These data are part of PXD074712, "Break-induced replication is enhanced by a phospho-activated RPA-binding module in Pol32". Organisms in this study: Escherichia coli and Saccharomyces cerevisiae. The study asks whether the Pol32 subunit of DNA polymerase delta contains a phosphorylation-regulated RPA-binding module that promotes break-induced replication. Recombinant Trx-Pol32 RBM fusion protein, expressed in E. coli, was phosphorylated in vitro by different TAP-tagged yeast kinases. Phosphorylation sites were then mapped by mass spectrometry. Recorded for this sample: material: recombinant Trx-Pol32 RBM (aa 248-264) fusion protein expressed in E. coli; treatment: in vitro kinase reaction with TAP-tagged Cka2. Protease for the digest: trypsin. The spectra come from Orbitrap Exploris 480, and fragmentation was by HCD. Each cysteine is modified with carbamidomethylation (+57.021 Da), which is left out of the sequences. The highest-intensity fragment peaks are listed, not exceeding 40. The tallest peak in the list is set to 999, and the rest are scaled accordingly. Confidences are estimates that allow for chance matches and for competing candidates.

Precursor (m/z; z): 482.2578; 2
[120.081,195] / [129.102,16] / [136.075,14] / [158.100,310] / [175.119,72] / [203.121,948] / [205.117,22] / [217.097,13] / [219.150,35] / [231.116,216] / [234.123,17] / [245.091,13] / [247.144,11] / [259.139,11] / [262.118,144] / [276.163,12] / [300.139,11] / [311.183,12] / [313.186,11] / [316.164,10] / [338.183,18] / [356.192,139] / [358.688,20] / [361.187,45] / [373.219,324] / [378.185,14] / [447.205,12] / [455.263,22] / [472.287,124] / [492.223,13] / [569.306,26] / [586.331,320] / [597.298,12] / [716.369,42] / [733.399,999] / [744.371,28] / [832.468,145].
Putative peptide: MVFNVPTR
Confidence: confident
Also possible: n/a
Formula: C43H70N12O11S | Precursor error: +0.3 ppm | Intensity explained: 89% | Bond coverage: 7 of 7 | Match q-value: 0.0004 | Protein match: Cytosol aminopeptidase (pepA, P68768) | Position in protein: 157-164 | Neutral mass: 962.501 Da | Residues the ladder does not order: none
Fragment annotation: 120.081 imm. F | 175.119 y1 | 203.121 a2 | 219.150 internal VF-CO | 231.116 b2 | 234.123 internal FN-CO | 247.144 internal VF | 259.139 y2-NH3 | 262.118 internal FN | 276.163 y2 | 356.192 y3-NH3 | 358.688 y6-NH3(2+) | 361.187 internal VFN | 373.219 y3 | 378.185 b3 | 455.263 y4-NH3 | 472.287 y4 | 492.223 b4 | 569.306 y5-NH3 | 586.331 y5 | 716.369 y6-NH3 | 733.399 y6 | 832.468 y7